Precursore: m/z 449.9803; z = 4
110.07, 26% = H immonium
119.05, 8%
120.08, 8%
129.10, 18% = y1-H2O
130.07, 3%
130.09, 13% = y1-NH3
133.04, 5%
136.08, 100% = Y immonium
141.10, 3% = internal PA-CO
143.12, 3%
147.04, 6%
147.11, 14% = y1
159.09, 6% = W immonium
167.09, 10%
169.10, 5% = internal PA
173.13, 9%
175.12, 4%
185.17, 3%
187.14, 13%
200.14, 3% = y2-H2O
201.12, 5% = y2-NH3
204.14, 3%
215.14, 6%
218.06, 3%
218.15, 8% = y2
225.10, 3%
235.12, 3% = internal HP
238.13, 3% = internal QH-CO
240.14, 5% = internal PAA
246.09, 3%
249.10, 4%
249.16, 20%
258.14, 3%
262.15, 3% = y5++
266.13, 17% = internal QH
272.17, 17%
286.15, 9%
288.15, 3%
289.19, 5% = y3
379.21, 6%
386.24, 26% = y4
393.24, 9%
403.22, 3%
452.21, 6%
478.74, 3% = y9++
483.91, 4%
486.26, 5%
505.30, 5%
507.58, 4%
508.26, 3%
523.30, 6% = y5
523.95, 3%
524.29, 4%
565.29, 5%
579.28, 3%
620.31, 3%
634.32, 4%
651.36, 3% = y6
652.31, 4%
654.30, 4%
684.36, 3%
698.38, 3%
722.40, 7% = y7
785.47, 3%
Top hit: (cam)-YLAHWLSM(ox)AQHPAAK 0.50; or YLAH(cam)WLSM(ox)AQHPAAK 0.20

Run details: This sample is of Homo sapiens origin. For digestion, trypsin was used. MS instrument: Q Exactive | fragmentation: HCD.